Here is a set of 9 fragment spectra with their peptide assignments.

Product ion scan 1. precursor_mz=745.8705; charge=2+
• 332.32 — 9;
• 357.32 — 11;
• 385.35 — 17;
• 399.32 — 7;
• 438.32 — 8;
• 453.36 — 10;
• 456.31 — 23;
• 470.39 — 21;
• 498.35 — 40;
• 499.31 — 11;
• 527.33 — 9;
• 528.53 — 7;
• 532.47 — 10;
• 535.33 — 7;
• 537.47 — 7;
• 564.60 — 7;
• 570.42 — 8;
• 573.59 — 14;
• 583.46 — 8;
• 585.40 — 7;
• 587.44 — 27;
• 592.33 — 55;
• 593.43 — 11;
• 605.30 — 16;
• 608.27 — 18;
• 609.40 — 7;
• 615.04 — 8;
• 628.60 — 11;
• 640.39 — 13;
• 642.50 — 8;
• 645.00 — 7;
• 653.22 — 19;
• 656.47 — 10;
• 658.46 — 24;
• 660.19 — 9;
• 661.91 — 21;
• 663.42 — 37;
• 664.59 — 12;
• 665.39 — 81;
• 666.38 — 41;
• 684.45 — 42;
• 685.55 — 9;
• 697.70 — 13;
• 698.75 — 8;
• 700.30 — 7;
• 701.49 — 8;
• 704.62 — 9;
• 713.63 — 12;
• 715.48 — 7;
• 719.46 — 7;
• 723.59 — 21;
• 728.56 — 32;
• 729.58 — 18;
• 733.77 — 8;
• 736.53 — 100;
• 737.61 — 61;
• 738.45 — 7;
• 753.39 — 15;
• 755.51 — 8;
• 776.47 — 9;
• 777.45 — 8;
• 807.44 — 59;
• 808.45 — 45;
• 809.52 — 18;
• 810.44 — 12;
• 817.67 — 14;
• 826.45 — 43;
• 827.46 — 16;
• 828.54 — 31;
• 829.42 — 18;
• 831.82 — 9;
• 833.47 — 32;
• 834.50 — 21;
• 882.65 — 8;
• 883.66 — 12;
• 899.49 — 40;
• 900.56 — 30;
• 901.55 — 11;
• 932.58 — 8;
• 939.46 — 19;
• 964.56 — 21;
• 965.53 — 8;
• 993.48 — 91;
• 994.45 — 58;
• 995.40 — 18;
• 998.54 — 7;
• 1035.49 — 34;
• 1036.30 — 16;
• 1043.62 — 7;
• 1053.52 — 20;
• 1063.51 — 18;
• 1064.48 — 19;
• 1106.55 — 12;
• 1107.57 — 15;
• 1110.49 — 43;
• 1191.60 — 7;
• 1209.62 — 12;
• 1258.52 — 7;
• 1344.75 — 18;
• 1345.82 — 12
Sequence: VGDLIWAAGDM(ox)QAK (prob. 0.99)
Ions assigned: a4 at 357.32, b4 at 385.35, a5 at 470.39, b5 at 498.35, b5 iso1 at 499.31, y5 at 608.27, y5 iso1 at 609.40, a6 at 656.47, y6 at 665.39, y6 iso1 at 666.38, b6 at 684.45, b6 iso1 at 685.55, y7-NH3 at 719.46, y7 at 736.53, y7 iso1 at 737.61, b7 at 755.51, y8 at 807.44, b8 at 826.45, b8 iso1 at 827.46, b9 at 883.66, y9 at 993.48, y9 iso1 at 994.45, b10 at 998.54, y10 at 1106.55, b13 at 1344.75, b13 iso1 at 1345.82

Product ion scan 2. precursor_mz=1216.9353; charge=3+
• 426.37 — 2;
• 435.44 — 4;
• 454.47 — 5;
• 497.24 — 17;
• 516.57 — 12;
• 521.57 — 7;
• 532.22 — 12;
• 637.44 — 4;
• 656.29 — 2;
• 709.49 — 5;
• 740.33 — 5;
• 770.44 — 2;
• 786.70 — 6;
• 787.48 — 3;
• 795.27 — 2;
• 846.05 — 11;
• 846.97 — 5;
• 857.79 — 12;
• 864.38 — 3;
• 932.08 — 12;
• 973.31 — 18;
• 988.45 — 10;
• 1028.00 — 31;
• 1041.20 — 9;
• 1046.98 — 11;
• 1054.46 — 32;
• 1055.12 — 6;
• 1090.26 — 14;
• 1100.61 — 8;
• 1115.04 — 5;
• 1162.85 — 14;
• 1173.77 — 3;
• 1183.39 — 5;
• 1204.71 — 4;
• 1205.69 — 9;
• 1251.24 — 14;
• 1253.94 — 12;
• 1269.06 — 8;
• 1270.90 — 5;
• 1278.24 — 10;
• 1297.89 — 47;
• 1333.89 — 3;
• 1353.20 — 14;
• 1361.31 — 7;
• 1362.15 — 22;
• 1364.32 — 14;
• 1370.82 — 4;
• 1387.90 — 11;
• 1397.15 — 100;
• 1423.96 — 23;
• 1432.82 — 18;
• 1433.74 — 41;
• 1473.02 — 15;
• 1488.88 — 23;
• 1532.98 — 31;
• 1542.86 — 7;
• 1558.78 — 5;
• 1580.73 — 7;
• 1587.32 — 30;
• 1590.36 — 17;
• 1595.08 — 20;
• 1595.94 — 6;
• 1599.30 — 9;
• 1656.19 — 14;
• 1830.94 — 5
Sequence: DGANIDSIAAQSVQTADLQRPTVAISM(ox)NNTDFLR (prob. 0.90)
Ions assigned: y3 at 435.44, b5-NH3 at 454.47, b8 at 786.70, b9 at 857.79, b20 2+ at 1028.00, y18 2+ at 1054.46, y22 2+ at 1253.94, b25 2+ at 1269.06, y11 at 1297.89, y24 2+ at 1361.31, b14 at 1370.82, y25-H2O 2+ at 1387.90, y25 2+ or y12 at 1397.15, y27 2+ at 1488.88, b16 at 1542.86, y14 at 1595.08, y14 iso1 at 1595.94

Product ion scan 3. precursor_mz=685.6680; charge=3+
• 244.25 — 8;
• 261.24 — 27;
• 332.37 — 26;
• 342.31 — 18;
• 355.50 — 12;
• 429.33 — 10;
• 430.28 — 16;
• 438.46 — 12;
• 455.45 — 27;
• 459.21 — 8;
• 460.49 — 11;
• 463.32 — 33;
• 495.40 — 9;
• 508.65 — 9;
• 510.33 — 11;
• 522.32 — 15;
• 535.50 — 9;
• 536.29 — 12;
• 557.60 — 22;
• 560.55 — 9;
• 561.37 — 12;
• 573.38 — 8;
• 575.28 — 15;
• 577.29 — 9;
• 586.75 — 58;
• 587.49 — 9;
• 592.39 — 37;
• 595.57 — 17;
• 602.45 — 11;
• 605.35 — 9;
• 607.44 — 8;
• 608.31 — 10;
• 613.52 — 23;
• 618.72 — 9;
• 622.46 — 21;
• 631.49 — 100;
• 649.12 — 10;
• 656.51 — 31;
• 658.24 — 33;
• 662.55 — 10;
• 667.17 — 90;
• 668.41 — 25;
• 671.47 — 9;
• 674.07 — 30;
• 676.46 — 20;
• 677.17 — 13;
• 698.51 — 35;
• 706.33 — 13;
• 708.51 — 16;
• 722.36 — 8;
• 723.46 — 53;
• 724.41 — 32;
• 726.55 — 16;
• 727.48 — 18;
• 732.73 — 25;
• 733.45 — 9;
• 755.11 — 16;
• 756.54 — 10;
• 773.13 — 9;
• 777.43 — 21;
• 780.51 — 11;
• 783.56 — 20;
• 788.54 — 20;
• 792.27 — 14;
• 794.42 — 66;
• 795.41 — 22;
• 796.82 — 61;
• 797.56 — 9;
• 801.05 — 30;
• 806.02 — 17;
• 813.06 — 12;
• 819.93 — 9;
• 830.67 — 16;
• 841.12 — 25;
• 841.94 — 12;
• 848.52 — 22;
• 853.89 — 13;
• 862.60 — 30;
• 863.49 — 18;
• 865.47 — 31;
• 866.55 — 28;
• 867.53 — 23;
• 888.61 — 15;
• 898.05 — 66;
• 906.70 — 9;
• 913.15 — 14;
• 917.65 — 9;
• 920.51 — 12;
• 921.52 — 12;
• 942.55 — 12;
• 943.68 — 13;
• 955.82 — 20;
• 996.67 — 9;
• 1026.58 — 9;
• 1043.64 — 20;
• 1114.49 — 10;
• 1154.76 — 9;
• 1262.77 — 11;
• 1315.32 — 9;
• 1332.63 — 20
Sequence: VNQIGTLSETFAAMEMANK (prob. 0.99)
Ions assigned: y2-NH3 at 244.25, y2 at 261.24, y3 at 332.37, b3 at 342.31, b4 at 455.45, y4 at 463.32, b10 2+ at 522.32, y10 2+ at 557.60, y5 at 592.39, b12 2+ at 631.49, y12-H2O 2+ at 656.51, b13 2+ at 667.17, a7 at 698.51, b7-H2O at 708.51, y6 at 723.46, y6 iso1 at 724.41, b7 at 726.55, b14 2+ at 732.73, y7-NH3 at 777.43, y7 at 794.42, y7 iso1 at 795.41, b15 2+ at 796.82, y15 2+ at 801.05, b16 2+ at 862.60, y8 at 865.47, b17 2+ at 898.05, y17 2+ at 921.52, b9 at 942.55, b10 at 1043.64

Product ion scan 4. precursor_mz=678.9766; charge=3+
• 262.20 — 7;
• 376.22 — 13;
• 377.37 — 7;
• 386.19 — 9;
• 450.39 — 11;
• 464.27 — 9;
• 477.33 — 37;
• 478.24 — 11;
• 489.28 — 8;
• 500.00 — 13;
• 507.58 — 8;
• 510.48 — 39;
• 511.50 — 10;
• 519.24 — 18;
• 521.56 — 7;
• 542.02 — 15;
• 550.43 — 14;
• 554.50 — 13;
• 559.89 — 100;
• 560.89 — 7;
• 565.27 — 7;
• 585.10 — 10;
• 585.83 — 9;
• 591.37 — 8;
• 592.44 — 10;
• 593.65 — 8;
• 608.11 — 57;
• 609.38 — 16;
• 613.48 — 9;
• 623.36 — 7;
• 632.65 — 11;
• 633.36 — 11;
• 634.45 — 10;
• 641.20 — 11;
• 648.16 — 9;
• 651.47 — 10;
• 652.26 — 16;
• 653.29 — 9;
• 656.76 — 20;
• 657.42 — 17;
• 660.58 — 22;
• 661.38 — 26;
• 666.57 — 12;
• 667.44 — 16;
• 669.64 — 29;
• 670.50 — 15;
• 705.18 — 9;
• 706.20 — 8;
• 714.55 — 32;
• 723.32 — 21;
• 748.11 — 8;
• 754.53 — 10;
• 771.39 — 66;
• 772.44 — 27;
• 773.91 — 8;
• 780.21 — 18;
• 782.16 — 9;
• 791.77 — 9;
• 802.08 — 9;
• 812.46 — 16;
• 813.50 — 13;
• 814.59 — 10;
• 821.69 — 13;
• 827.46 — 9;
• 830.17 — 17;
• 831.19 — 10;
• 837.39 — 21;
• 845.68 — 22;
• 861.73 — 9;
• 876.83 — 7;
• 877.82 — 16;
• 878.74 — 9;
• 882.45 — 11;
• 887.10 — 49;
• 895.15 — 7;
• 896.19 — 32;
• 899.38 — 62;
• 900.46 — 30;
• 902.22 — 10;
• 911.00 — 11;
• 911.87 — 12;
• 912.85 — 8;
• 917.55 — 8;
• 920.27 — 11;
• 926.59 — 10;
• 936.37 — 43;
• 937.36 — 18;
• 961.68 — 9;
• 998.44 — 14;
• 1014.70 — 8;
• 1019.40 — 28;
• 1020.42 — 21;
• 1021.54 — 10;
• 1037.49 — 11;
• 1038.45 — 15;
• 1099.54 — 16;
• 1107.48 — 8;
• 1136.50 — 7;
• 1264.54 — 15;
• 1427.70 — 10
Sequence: LMDEYAGGVTVQYMTNDK (prob. 0.99)
Ions assigned: y2 at 262.20, y3 at 376.22, y7 2+ at 450.39, y4 at 477.33, y4 iso1 at 478.24, b4 at 489.28, b10-H2O 2+ at 510.48, b10 2+ at 519.24, y9 2+ at 550.43, b11-H2O 2+ at 559.89, y5 at 608.11, b5 at 652.26, y12 2+ at 656.76, b13 2+ at 714.55, b6 at 723.32, y6 at 771.39, y6 iso1 at 772.44, y14 2+ at 773.91, b7 or b14 2+ at 780.21, b8 at 837.39, b16 2+ or y16-H2O 2+ at 887.10, y16 2+ at 896.19, y7 at 899.38, y7 iso1 at 900.46, b9 at 936.37, b9 iso1 at 937.36, y17 2+ at 961.68, y8 at 998.44, b10 at 1037.49, y9 at 1099.54, b11 at 1136.50, b12 at 1264.54, b13 at 1427.70

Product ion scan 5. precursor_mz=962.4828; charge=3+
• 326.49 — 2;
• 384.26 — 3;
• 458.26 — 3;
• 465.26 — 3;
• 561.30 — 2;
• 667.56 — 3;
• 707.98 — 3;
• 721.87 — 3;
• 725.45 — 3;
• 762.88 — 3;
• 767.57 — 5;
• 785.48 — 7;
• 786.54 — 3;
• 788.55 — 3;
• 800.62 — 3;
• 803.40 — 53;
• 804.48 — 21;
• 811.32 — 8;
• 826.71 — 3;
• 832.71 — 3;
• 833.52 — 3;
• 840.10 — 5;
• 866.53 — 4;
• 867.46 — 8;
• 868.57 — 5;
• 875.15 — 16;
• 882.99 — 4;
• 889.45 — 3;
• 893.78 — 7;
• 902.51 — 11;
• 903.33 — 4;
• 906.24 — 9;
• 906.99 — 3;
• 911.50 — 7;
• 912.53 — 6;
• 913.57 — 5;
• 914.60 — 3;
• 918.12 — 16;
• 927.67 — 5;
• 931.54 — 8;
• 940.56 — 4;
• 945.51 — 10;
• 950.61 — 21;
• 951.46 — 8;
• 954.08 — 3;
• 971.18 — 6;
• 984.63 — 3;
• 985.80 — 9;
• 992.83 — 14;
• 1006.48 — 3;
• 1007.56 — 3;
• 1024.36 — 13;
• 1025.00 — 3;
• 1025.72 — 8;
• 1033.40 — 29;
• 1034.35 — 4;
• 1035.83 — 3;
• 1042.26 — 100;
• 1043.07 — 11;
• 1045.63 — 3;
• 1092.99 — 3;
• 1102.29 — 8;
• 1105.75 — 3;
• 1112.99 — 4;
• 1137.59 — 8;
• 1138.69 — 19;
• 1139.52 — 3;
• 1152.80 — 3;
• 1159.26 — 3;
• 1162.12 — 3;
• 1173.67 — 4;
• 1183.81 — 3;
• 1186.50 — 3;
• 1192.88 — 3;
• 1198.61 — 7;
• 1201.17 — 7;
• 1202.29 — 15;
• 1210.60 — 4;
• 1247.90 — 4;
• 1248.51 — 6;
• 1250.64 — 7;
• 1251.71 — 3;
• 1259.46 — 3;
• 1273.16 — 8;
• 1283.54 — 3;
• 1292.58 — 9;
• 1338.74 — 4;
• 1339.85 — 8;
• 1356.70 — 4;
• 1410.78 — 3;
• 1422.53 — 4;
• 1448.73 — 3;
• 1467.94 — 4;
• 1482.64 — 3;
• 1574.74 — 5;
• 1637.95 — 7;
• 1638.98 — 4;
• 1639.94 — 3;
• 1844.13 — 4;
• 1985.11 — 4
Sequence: GNPTIEADIILNDGTIGSAMVPSGASTGAR (prob. 0.90)
Ions assigned: b5-H2O at 465.26, b15 2+ at 762.88, y9 at 803.40, y9 iso1 at 804.48, y19 2+ at 875.15, y10 at 902.51, y10 iso1 at 903.33, b9 at 911.50, b19-H2O 2+ at 918.12, y20 2+ at 931.54, b20 2+ at 992.83, b10-H2O at 1006.48, b10-NH3 at 1007.56, b10 at 1024.36, y11 at 1033.40, y11 iso1 at 1034.35, b21 2+ at 1042.26, y23 2+ at 1102.29, b11 or y24 2+ at 1137.59, y25 2+ at 1202.29, y14 at 1248.51, b27 2+ at 1292.58, b16 at 1637.95, b16 iso1 at 1638.98

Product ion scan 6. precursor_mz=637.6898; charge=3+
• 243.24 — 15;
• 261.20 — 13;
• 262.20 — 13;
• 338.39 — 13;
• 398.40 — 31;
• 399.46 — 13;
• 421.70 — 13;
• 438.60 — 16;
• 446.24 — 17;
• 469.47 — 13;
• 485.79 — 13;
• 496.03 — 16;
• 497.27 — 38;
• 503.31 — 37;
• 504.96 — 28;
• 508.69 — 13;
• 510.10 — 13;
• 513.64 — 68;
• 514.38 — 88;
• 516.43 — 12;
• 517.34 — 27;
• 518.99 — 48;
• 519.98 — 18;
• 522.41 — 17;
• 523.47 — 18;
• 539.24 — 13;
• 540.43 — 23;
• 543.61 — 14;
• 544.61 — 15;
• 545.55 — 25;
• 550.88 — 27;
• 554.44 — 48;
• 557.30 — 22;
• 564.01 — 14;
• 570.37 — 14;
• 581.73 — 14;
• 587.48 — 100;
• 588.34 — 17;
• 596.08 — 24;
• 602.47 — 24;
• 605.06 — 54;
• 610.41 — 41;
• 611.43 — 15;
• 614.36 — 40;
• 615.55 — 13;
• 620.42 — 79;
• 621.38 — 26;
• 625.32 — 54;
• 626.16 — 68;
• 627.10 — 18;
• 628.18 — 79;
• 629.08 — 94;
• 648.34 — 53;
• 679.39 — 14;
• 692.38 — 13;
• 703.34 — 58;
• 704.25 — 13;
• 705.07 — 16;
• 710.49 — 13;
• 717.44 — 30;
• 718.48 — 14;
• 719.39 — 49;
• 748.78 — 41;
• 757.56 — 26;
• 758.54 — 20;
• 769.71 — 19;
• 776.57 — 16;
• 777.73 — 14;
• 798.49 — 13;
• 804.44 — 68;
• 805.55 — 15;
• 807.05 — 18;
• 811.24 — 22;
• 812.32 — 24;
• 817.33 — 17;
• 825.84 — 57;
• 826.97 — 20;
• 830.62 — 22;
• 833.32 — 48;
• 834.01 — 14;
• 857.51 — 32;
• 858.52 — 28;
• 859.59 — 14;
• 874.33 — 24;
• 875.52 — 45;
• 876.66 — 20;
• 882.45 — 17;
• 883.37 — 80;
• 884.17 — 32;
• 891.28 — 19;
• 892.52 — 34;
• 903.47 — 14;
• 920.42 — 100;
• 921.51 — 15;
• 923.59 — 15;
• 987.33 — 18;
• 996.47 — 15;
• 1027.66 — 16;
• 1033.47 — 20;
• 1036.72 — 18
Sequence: KVAVVGSGPAGLATAEELNK (prob. 0.99)
Ions assigned: y2 at 261.20, b4 or b9 2+ at 398.40, y4 at 503.31, b12 2+ at 518.99, y10 2+ at 523.47, b6 or b13 2+ at 554.44, b14 2+ at 605.06, y14 2+ at 679.39, y6 at 703.34, y6 iso1 at 704.25, b16 2+ at 705.07, y16 2+ at 757.56, b17 2+ at 769.71, y7 at 804.44, y7 iso1 at 805.55, y17 2+ at 807.05, b18 2+ at 825.84, y8 at 875.52, y8 iso1 at 876.66, b11 at 923.59, b12 at 1036.72

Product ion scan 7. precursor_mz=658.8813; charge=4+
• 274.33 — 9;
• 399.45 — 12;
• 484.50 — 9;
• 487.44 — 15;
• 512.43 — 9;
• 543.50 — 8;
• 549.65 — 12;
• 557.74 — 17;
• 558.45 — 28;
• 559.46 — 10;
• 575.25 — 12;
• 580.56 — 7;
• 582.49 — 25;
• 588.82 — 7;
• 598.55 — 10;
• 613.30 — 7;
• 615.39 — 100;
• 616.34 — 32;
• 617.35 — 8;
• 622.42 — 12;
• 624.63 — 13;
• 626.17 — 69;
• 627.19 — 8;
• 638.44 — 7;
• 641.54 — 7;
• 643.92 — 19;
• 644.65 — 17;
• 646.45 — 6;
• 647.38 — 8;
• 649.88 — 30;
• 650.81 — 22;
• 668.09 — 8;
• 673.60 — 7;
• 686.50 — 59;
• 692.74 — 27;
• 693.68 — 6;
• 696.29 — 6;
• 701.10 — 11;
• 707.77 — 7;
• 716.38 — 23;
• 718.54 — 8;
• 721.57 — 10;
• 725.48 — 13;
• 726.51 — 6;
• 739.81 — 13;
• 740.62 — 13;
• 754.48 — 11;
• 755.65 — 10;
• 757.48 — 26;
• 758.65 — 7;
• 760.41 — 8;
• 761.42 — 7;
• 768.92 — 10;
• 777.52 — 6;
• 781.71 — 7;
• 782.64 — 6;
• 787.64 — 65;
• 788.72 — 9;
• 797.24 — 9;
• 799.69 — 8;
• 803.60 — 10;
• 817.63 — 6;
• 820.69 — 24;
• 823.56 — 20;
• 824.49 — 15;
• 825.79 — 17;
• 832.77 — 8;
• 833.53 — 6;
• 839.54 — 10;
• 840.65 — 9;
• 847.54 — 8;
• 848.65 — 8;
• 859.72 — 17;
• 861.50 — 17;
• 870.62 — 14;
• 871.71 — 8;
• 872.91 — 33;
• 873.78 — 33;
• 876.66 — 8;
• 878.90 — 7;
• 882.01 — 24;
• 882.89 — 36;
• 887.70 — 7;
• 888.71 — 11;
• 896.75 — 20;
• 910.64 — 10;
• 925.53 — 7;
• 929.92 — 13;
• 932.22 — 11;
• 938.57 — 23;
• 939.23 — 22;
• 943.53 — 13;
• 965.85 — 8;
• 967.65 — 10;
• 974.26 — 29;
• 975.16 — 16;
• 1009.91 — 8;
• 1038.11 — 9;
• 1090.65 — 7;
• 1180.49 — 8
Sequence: ILATLGPATDKPGVLESVLAAGANVVR (prob. 0.99)
Ions assigned: y2 at 274.33, b4 at 399.45, y4 at 487.44, b5 at 512.43, y5 at 558.45, y5 iso1 at 559.46, y6 at 615.39, y6 iso1 at 616.34, y13 2+ at 649.88, b14 2+ at 668.09, y7 at 686.50, y8 at 757.48, y8 iso1 at 758.65, b17 2+ at 832.77, y9 at 870.62, y9 iso1 at 871.71, b18 2+ at 882.01, b19 2+ at 938.57, b20 2+ at 974.26, b21 2+ at 1009.91, b22 2+ at 1038.11, b25 2+ at 1180.49

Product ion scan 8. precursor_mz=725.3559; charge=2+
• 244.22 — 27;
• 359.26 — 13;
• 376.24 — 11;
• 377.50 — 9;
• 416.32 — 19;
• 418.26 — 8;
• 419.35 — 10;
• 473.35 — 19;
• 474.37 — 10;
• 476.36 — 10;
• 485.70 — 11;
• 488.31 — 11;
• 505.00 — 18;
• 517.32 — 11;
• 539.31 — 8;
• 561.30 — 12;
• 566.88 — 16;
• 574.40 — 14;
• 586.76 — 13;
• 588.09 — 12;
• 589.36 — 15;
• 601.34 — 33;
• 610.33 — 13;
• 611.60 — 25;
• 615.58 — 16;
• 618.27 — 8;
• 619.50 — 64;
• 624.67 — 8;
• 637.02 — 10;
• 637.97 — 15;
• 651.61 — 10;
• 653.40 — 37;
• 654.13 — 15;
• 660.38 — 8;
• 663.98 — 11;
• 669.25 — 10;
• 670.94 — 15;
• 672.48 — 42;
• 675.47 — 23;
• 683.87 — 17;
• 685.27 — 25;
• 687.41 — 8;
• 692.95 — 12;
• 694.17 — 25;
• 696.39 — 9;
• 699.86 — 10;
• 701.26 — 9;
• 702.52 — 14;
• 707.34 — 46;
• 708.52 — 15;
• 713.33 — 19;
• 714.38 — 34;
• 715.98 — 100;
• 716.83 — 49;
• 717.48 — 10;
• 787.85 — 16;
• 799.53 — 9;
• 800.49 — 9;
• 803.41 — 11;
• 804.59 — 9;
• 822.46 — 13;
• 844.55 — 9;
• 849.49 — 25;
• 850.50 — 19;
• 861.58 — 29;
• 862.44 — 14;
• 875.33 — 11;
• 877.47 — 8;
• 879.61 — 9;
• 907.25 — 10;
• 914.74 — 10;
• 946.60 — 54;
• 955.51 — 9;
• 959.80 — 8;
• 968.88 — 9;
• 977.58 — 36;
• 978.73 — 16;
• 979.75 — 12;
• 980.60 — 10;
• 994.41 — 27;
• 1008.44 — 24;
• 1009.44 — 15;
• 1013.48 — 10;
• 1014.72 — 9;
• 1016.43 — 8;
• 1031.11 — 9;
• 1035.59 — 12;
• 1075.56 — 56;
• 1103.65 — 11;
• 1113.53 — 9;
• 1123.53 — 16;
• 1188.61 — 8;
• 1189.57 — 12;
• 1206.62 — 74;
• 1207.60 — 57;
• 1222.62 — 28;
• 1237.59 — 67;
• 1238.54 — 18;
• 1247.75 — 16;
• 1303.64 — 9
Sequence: VINDFM(ox)IQGGDPK (prob. 0.99)
Ions assigned: y2 at 244.22, y3 at 359.26, y4 at 416.32, y5 at 473.35, y9 2+ at 505.00, a5 at 561.30, b5 at 589.36, y6 at 601.34, y11 2+ at 619.50, y7-H2O at 696.39, y7 at 714.38, precursor-H2O 2+ at 715.98, b7 at 849.49, y8 at 861.58, y8 iso1 at 862.44, b8 at 977.58, b8 iso1 at 978.73, y9 at 1008.44, y9 iso1 at 1009.44, b9-H2O at 1016.43, y10 at 1123.53, b11-H2O at 1188.61, b11-NH3 at 1189.57, b11 at 1206.62, b11 iso1 at 1207.60, y11 at 1237.59, y11 iso1 at 1238.54, b12 at 1303.64

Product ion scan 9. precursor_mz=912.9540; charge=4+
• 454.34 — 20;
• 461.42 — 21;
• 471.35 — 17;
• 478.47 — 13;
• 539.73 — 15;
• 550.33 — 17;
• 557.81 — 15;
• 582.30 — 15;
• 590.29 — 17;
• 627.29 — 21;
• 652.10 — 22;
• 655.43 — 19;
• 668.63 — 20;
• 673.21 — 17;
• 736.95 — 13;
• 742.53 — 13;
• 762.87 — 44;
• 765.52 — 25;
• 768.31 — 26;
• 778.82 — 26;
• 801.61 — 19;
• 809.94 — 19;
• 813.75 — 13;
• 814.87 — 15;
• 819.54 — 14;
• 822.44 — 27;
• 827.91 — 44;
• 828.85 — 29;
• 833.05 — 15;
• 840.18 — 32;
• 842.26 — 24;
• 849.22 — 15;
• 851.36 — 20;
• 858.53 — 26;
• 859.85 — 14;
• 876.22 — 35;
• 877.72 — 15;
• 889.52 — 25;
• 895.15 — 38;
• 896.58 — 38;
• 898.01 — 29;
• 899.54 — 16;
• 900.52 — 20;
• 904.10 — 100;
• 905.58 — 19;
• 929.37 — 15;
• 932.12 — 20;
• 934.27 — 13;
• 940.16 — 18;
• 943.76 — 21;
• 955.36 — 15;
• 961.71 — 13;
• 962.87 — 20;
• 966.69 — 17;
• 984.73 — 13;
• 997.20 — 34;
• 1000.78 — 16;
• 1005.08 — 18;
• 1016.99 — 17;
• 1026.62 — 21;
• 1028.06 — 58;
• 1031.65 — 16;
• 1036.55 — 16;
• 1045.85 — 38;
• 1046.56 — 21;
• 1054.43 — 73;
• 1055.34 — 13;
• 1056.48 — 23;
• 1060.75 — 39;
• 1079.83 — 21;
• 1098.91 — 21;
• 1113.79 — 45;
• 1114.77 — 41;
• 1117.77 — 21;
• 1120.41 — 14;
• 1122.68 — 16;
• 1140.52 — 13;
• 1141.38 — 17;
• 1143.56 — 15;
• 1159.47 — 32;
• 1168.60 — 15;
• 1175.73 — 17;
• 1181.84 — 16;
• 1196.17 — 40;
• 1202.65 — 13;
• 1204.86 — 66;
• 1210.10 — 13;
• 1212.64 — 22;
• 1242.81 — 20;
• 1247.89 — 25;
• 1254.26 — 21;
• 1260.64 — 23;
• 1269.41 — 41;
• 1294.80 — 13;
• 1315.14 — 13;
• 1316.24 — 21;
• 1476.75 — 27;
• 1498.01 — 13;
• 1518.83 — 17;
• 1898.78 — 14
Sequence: DGANIDSIAAQSVQTADLQRPTVAISM(ox)NNTDFLR (prob. 0.99)
Ions assigned: b5 at 471.35, y4 at 550.33, b7 at 673.21, y6 at 765.52, b8-H2O at 768.31, y15 2+ at 876.22, y16 2+ at 940.16, y26 3+ at 955.36, y8 at 1026.62, b20 2+ at 1028.06, y18 2+ at 1054.43, b11 at 1056.48, y9 at 1113.79, y20 2+ at 1140.52, b12 at 1143.56, b19 at 1898.78

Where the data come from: The study's record names Bathymodiolus thermophilus and Bathymodiolus azoricus. Experimental condition: material: gill tissue. Digest: trypsin. Low-resolution MS/MS; allow 0.5 m/z on fragment masses.